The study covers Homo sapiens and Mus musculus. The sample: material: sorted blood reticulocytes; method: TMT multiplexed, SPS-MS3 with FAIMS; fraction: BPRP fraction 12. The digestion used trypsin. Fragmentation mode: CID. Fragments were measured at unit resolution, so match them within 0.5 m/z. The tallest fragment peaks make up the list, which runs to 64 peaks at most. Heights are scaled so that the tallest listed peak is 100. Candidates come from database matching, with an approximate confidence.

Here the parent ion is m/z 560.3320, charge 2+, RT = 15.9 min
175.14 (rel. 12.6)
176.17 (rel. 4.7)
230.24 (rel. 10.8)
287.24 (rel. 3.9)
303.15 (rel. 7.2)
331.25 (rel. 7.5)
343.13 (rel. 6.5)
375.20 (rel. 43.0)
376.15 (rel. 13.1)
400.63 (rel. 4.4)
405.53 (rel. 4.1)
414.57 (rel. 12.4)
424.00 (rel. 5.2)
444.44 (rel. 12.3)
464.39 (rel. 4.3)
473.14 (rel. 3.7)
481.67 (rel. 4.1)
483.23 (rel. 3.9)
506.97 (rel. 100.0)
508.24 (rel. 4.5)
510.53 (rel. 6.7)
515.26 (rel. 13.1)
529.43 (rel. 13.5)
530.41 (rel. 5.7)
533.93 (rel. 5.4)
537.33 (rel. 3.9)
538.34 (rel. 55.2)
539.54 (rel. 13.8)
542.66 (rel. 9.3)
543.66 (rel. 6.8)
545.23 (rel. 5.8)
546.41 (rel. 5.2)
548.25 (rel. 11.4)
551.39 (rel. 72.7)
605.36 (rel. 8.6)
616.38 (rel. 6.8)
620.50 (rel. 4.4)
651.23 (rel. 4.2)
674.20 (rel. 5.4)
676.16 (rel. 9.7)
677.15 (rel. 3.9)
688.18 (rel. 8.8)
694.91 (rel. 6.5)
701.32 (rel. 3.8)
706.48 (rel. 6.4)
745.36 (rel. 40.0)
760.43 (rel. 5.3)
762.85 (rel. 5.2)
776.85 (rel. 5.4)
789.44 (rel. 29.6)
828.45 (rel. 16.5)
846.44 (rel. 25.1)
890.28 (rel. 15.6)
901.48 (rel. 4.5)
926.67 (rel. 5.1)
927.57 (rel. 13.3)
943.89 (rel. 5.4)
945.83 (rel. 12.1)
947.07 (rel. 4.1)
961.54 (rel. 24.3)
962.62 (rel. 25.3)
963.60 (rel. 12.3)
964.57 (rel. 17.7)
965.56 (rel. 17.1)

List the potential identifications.
[+229.1629]-TLATETVR [0.99]

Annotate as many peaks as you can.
{"y1": 175.14, "b1": 331.25, "y3": 375.20, "y3 isotope": 376.15, "b3": 515.26, "precursor-H2O^2": 551.39, "y5": 605.36, "b4": 616.38, "b5": 745.36, "y7": 789.44, "b6-H2O": 828.45, "b6": 846.44, "b7-H2O": 927.57}

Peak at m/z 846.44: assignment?
The ion observed at m/z 846.44 is b6. It represents the first 6 residues (TLATET), charge 1+.